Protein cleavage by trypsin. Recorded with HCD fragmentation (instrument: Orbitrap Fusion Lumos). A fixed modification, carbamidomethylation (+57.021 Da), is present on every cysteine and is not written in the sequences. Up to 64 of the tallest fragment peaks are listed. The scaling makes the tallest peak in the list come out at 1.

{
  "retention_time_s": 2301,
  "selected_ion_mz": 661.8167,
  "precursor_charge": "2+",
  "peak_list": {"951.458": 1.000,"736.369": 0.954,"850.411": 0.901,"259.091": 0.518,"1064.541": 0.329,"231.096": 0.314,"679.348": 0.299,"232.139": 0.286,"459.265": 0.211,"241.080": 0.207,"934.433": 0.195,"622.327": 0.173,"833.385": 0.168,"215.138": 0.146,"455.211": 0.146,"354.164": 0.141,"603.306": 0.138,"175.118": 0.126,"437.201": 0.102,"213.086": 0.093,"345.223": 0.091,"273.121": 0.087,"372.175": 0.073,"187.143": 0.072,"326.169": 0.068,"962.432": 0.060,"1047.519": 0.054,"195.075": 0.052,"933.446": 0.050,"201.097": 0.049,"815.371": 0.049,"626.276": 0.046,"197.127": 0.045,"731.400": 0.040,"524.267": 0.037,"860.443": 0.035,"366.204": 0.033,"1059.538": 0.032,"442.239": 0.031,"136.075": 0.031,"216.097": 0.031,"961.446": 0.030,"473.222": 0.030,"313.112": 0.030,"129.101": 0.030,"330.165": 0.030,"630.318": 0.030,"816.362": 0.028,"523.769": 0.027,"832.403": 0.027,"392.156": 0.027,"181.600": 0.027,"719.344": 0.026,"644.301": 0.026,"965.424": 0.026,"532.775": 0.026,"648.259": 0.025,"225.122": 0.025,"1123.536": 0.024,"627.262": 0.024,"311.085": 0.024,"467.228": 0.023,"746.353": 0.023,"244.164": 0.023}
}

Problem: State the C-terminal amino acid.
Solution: Arginine, i.e. R.

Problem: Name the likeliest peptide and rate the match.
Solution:
  EELTNGGYNIGR (very strong)

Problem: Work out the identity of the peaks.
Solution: {"136.08": "imm Y", "175.12": "y1", "187.14": "internal LT-CO", "197.13": "internal LT-H2O", "215.14": "internal LT", "216.10": "internal TN", "231.10": "a2", "232.14": "y2", "241.08": "b2-H2O", "259.09": "b2", "345.22": "y3", "354.16": "b3-H2O", "372.18": "b3", "392.16": "internal NGGY", "442.24": "y4-NH3", "455.21": "b4-H2O", "459.27": "y4", "467.23": "y9-H2O^2+", "473.22": "b4", "523.77": "y10-H2O^2+", "524.27": "y10-NH3^2+", "532.78": "y10^2+", "622.33": "y5", "626.28": "b6-H2O", "627.26": "b6-NH3", "679.35": "y6", "719.34": "y7-NH3", "736.37": "y7", "833.39": "y8-NH3", "850.41": "y8", "933.45": "y9-H2O", "934.43": "y9-NH3", "951.46": "y9", "1047.52": "y10-NH3", "1064.54": "y10"}

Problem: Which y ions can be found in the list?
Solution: y1, y2, y3, y4, y5, y6, y7, y8, y9 and y10.